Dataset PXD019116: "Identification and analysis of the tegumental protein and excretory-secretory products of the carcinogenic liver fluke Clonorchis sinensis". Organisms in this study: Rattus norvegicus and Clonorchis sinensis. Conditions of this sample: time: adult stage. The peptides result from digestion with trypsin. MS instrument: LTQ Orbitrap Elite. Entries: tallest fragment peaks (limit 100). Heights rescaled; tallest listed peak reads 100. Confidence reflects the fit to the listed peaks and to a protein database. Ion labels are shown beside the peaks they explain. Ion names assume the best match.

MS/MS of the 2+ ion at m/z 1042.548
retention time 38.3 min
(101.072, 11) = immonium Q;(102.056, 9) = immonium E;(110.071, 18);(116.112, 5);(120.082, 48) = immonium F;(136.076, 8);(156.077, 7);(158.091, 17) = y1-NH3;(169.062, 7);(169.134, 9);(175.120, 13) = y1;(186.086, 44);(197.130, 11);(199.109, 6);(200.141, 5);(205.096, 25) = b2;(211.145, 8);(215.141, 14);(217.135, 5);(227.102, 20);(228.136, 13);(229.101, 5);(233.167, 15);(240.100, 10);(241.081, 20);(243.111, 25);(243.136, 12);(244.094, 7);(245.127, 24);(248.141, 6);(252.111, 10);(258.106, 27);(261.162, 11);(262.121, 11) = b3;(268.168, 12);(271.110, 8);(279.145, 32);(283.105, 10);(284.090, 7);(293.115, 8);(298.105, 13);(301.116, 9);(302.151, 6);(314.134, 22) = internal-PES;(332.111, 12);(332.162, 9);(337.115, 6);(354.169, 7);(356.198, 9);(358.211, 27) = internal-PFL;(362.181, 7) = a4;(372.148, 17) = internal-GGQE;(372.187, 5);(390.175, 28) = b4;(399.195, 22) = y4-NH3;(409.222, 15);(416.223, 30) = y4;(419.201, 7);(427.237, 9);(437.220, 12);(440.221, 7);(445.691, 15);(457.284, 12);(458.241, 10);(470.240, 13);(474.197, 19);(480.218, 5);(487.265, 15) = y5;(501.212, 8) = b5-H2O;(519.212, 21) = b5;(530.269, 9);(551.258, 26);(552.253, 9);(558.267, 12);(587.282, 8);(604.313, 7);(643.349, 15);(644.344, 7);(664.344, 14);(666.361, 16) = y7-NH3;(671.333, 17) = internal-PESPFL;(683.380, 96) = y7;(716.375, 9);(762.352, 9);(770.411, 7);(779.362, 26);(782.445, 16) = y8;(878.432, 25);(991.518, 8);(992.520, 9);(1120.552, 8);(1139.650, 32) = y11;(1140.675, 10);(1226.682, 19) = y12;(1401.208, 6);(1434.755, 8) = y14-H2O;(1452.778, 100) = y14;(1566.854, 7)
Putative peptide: FGGQEIPESPFLVPVAPSGR (0.99)
Cleavages seen: 12 of 19
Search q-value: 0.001
Protein match: Filamin (CLF_101494, G7Y5W0)
Residues: 1499-1518
Species: Clonorchis sinensis
Precursor neutral mass: 2083.081 Da